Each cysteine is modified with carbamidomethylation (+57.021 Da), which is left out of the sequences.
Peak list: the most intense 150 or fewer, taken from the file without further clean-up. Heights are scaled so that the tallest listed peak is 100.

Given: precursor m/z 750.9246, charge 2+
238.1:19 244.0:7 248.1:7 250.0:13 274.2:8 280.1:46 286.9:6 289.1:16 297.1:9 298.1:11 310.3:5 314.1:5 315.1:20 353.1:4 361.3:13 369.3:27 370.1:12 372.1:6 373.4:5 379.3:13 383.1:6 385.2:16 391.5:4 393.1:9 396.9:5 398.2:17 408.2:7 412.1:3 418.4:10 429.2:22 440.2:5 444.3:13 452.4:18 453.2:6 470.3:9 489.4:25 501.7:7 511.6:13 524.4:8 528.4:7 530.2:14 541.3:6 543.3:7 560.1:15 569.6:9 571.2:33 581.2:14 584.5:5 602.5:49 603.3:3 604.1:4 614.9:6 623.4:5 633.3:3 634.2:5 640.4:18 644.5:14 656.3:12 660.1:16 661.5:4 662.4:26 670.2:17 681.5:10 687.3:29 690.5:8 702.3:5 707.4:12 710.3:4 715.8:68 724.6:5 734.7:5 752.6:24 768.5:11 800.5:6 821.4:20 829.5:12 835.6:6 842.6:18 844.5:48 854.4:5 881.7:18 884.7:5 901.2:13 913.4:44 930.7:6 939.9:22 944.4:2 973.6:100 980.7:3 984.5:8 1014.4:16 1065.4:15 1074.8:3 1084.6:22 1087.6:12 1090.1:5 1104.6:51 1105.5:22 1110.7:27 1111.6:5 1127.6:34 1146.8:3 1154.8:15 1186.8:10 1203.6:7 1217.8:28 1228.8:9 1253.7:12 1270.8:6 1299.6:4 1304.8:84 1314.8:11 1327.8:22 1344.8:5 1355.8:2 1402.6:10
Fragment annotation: 248.1 = y(2) | 361.3 = y(3) | 369.3 = a(4) | 379.3 = b(4)-H2O | 418.4 = y(4) | 489.4 = y(5) | 528.4 = b(5) | 584.5 = y(6)-H2O | 602.5 = y(6) | 603.3 = y(6) isotope | 715.8 = y(7) | 768.5 = b(7)-H2O | 844.5 = y(8) | 973.6 = y(9) | 1087.6 = y(10)-NH3 | 1104.6 = y(10) | 1105.5 = y(10) isotope | 1217.8 = y(11) | 1253.7 = b(12) | 1304.8 = y(12)
Likeliest peptide: VPSLMEEIIAGITK [99%]
Chemical formula: C67H117N15O21S
Monoisotopic mass: 1499.8269 Da
Backbone bonds with an ion: 11 of 13
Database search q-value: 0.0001
Measured neutral mass: 1499.835 Da
Order taken from the database: V1-P2, T13-K14

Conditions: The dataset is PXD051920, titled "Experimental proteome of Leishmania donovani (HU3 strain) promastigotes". Organism of origin: Leishmania donovani. The sample: strain: HU3; material: promastigote cells; time: mid-logarithmic growth phase; medium: RPMI with 10% fetal bovine serum and hemin. Digestion enzyme: trypsin. Instrument of acquisition: LTQ Orbitrap Velos. MS2 resolution: low (0.5 m/z tolerance).